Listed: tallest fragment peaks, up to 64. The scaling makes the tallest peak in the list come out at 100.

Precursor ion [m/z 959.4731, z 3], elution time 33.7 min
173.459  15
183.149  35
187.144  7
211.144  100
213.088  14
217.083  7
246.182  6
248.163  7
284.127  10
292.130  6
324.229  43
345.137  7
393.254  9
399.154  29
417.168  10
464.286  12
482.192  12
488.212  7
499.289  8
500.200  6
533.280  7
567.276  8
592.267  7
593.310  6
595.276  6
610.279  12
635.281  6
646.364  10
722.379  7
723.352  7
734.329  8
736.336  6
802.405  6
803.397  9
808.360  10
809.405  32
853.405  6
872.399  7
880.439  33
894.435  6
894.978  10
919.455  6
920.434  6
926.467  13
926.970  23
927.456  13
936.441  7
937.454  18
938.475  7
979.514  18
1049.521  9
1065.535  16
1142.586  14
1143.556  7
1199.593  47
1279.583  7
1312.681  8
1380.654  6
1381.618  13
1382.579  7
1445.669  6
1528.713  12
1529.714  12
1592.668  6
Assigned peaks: y2 (246.182), internal PDA (284.127), y3 (393.254), internal PDAD (399.154), y4 (464.286), b5 (499.289), internal PDADT (500.200), b9 2+ (533.280), b6 (646.364), y6 (722.379), b13-H2O 2+ (723.352), b7 (809.405), y8 (880.439), b8-H2O (919.455), b8-NH3 (920.434), y9 (979.514), b9 (1065.535), y10 (1142.586), y11 (1199.593), y12 (1312.681), b13-H2O (1445.669)
Candidates, best first:
  IADKAFYQQPDADTIGYVASEEAFVK - 0.99
Formula: C131H194N30O43
Monoisotopic mass: 2875.3916 Da
Intensity explained: 36%
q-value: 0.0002
From protein: Clathrin light chain B (Cltb, Q6IRU5)
Location: 156-181
Neutral mass: 2875.397 Da

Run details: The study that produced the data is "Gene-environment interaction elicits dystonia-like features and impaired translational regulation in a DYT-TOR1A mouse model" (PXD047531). The biological source of the sample is Mus musculus. Conditions of this sample: material: cerebral cortex; treatment: naive (no nerve injury); fraction: 5. Proteolysis was carried out with trypsin. Instrument: Orbitrap Fusion, HCD.